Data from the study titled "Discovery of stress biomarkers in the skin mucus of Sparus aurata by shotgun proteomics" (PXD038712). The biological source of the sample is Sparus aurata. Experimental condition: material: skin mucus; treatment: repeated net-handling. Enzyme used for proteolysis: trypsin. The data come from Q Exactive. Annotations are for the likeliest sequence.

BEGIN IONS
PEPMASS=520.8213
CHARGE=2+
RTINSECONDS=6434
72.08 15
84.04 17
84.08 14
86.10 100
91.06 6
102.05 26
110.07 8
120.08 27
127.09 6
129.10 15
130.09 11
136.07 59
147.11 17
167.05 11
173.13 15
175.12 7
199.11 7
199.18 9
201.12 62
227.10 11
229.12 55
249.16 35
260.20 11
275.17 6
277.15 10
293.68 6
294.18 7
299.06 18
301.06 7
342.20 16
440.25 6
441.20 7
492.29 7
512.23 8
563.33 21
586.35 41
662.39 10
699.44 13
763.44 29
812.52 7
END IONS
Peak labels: 84.04: imm Q-NH3, 84.08: imm K-NH3, 86.10: imm L/I, 129.10: y1-H2O, 130.09: y1-NH3, 147.11: y1, 199.11: internal PT, 201.12: a2, 229.12: b2, 275.17: y2, 293.68: y5 2+, 342.20: b3, 440.25: internal PTLQ, 586.35: y5, 699.44: y6, 812.52: y7
Suggested sequence: DLLLPTLQK (prob. 0.99)
Calculated monoisotopic mass: 1039.6277 Da; Error: +0.3 ppm; Bond coverage: 5 of 8; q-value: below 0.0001; Source protein: GCN1 activator of EIF2AK4 (GCN1, A0A671VTA2); Taxon: Sparus aurata; Precursor neutral mass: 1039.628 Da